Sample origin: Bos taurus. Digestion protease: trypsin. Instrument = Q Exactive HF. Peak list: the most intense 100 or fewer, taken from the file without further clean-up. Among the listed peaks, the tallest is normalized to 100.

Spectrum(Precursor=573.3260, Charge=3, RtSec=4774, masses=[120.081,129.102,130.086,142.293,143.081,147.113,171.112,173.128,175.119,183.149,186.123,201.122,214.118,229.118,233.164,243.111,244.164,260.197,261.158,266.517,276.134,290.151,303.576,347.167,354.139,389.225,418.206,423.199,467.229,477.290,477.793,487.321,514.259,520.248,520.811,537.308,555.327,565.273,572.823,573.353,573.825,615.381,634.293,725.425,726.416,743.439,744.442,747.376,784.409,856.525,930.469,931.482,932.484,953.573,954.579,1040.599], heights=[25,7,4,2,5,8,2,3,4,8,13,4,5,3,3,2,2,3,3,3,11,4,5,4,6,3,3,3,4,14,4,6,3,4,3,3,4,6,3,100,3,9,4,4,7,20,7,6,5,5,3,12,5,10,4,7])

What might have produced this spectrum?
{"AAFQFLSPLQQNLLK": "99%"}

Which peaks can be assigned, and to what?
mz,ion
147.113,y1+
260.197,y2+
487.321,y4+
244.164,y4++
615.381,y5+
743.439,y6+
856.525,y7+
953.573,y8+
477.290,y8++
1040.599,y9+
520.811,y9++
143.081,b2+
290.151,b3+
418.206,b4+
565.273,b5+
129.102,y1-H2O+
130.086,y1-NH3+
726.416,y6-NH3+
747.376,b7-H2O+
173.128,LS-CO internal
201.122,LS internal
233.164,FL-CO internal
261.158,FL internal
276.134,FQ internal
347.167,AFQ internal
423.199,FQF internal
120.081,imm. F
477.793,y8++ iso1
744.442,y6+ iso1
954.579,y8+ iso1